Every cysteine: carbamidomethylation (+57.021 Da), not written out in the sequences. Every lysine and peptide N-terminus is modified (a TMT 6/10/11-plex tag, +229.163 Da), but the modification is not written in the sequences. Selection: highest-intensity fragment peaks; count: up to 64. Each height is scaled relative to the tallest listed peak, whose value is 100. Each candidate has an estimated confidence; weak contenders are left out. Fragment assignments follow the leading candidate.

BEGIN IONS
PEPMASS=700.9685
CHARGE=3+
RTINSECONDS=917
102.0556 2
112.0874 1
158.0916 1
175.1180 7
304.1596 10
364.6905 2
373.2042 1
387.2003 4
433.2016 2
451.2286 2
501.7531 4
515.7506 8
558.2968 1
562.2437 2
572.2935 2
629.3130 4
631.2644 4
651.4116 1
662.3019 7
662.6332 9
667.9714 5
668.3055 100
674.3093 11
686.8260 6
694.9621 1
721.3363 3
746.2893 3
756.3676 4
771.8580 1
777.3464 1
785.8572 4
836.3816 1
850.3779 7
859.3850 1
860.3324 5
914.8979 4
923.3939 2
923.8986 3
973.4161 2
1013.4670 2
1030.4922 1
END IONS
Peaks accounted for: y1 = 175.1180; y2 = 304.1596; y3 = 433.2016; y4 = 562.2437; b4^2 = 387.2003; b5^2 = 451.2286; b6 = 1030.4922; b6^2 = 515.7506; b7^2 = 572.2935; b8^2 = 629.3130; b9^2 = 686.8260; y1-NH3 = 158.0916; y5-H3PO4 = 631.2644; y6-H3PO4 = 746.2893; y7-H3PO4 = 860.3324; y8-H3PO4 = 973.4161; b4-NH3 = 756.3676; b6-NH3 = 1013.4670; b10-H3PO4^2 = 721.3363; b11-H3PO4^2 = 785.8572; b12-H3PO4^2 = 850.3779; b13-H3PO4^2 = 914.8979; prec-H3PO4^3 = 668.3055; prec-H2O^3 = 694.9621; imm E = 102.0556; imm R-NH3 = 112.0874
Best candidate: EREEQEINDS[+79.9663]EEER
Estimated probability: 99%
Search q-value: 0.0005 | Protein's organism: Danio rerio | Neutral mass: 2099.884 Da

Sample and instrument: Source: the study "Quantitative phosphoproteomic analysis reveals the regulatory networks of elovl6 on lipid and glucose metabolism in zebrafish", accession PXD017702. Taxon: Danio rerio. Recorded for this sample: material: liver; extract: IMAC phosphopeptide enrichment; tmt mix: wild type and elovl6 knockout livers. Proteolysis: trypsin. Acquired on Q Exactive Plus with HCD.